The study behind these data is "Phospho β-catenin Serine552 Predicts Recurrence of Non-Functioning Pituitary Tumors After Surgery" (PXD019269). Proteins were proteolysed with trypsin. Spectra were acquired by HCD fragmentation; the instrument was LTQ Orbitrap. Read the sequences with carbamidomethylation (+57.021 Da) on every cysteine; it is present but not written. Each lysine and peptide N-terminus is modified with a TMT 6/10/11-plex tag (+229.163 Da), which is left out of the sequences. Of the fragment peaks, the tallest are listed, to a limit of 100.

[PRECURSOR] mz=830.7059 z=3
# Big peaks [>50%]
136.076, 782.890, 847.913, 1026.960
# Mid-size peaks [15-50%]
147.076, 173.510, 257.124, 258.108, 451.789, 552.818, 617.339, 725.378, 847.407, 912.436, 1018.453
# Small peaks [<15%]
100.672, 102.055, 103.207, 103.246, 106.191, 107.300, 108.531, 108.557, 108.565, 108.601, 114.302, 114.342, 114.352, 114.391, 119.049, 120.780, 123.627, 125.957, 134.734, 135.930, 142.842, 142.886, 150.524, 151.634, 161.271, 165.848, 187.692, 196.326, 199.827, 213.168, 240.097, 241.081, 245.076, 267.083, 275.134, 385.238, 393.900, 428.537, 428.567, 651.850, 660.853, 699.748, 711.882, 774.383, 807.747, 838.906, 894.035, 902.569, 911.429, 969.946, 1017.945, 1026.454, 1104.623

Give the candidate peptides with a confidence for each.
* KSLDSDESEDEEDDYQQ (prob. 99%)

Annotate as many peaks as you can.
imm E (102.055); imm Y (136.076); y1 (147.076); internal DE (245.076); y2-18 (257.124); y2-17 (258.108); y2 (275.134); b4^2 (451.789); b6^2 (552.818); b7^2 (617.339); b8-18^2 (651.850); b8^2 (660.853); b9^2 (725.378); b10-17^2 (774.383); b10^2 (782.890); b11-17^2 (838.906); b11^2 (847.407); b11^2+i (847.913); b4 (902.569); b14-18^2 (1017.945); b14-17^2 (1018.453); b14^2 (1026.960); b6 (1104.623)